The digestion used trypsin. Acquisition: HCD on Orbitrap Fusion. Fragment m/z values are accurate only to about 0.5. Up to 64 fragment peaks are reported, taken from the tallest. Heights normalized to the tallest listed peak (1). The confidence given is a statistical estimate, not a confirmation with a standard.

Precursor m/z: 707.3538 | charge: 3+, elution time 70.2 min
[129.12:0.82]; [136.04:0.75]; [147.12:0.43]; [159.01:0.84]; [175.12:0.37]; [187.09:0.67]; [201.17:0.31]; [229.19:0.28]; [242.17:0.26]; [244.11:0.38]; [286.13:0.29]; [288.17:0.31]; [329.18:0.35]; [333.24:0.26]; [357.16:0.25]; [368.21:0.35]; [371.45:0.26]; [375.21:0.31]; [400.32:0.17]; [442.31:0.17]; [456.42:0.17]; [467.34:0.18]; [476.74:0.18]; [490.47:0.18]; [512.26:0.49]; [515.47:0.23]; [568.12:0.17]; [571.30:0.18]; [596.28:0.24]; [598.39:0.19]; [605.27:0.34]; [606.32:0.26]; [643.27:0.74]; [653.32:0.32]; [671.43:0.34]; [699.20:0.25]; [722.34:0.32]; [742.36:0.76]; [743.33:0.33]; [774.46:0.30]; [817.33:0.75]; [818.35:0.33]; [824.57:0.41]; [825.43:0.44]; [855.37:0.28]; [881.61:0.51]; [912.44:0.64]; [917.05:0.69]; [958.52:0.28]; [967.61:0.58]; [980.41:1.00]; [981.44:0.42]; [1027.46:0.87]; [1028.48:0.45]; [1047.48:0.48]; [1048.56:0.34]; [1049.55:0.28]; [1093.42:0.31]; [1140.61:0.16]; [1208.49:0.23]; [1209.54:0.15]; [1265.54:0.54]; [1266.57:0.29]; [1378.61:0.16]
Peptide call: unknown
Observed mass: 2119.040 Da